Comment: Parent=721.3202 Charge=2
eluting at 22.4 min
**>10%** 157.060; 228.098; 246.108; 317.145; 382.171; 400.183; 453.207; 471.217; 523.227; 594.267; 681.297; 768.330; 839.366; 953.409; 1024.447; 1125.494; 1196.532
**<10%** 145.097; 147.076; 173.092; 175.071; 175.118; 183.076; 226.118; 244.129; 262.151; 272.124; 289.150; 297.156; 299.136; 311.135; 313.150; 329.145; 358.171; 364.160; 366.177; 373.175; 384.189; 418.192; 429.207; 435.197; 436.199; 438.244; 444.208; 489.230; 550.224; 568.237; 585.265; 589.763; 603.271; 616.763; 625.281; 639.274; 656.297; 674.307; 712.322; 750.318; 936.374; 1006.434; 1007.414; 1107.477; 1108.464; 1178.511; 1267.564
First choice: SSAATANASSASC(+71.04)SR, probability 90%
PTMs: propionamide on C13
Formula: C53H92N20O25S
Monoisotopic mass: 1440.6263 Da
Mass error: -0.3 ppm
Explained intensity: 88%
Cleavages seen: 13 of 14
Source protein: Cytoskeleton-associated protein 4 (Ckap4, Q8BMK4)
Residues: 67-81
Precursor neutral mass: 1440.626 Da
Stretches of unproven order: none
Peak labels: 145.097 internal AT-CO, 147.076 a2, 157.060 b2-H2O, 173.092 internal AT, 175.071 b2, 175.118 y1, 226.118 internal AAT-H2O, 228.098 b3-H2O, 244.129 internal AAT, 246.108 b3, 262.151 y2, 289.150 a4, 299.136 b4-H2O, 317.145 b4, 358.171 internal ATAN, 400.183 b5-H2O, 418.192 b5, 436.199 y3, 471.217 b6-H2O, 489.230 b6, 523.227 y4, 585.265 b7-H2O, 589.763 y12-H2O 2+, 594.267 y5, 603.271 b7, 625.281 y13-H2O 2+, 656.297 b8-H2O, 674.307 b8, 681.297 y6, 750.318 y7-H2O, 768.330 y7, 839.366 y8, 936.374 y9-NH3, 953.409 y9, 1006.434 b12, 1007.414 y10-NH3, 1024.447 y10, 1107.477 y11-H2O, 1108.464 y11-NH3, 1125.494 y11, 1178.511 y12-H2O, 1196.532 y12, 1267.564 y13

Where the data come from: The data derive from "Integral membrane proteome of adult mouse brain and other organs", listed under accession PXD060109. Species sampled: Mus musculus. Proteins were digested with trypsin.